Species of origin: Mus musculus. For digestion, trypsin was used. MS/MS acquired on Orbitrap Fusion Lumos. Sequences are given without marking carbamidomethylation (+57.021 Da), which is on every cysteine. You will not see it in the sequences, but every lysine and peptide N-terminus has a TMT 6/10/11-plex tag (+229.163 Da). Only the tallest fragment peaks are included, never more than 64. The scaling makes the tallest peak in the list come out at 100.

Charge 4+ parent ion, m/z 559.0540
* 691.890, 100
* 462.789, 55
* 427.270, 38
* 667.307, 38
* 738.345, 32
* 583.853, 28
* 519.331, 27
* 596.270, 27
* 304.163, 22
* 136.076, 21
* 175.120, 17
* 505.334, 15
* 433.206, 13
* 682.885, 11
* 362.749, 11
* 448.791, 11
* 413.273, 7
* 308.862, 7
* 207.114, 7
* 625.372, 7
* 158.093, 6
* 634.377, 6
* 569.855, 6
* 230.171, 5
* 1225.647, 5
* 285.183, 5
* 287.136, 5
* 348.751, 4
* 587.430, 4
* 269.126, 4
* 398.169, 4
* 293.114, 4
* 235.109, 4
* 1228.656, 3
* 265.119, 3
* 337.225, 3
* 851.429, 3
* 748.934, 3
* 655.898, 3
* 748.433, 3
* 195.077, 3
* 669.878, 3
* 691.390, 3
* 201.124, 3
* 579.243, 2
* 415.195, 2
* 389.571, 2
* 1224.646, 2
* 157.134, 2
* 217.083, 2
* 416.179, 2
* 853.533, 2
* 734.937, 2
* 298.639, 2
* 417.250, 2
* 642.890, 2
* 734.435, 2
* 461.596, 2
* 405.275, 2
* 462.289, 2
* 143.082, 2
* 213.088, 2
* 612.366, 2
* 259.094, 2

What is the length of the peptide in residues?
Its length is 15 residues.

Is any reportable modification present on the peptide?
No modifications to list.

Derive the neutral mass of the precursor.
2232.187 Da, where the mass equals 4 times (m/z − 1.00728).

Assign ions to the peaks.
y1 175.120; y2 304.163; y3 433.206; y4 596.270; y4++ 298.639; y5 667.307; y6 738.345; y7 851.429; b1 587.430; b2++ 362.749; b3 853.533; b3++ 427.270; b3+++ 285.183; b4++ 462.789; b4+++ 308.862; b5++ 519.331; b6++ 583.853; b6+++ 389.571; b7++ 634.377; b8++ 691.890; b8+++ 461.596; b9++ 748.433; y1-NH3 158.093; y2-NH3 287.136; y3-H2O 415.195; y3-NH3 416.179; y4-NH3 579.243; b7-H2O++ 625.372; b8-H2O++ 682.885; internal AA 143.082; internal AY-CO 207.114; internal TD 217.083; internal AY 235.109; internal EE 259.094; internal YE-CO 265.119; internal YE 293.114; imm. Y 136.076; cleaved tag 230.171; b9++ iso1 748.934

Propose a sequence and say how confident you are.
- KHEAIETDIAAYEER	99%

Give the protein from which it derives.
Spectrin beta chain, non-erythrocytic 1 (Sptbn1, Q62261), residues 463 to 477.

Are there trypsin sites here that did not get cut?
The sequence shows 1: after K1.

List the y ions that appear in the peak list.
y1, y2, y3, y4, y5, y6 and y7.

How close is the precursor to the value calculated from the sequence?
Theoretical m/z 559.0521; mass error +3.4 ppm.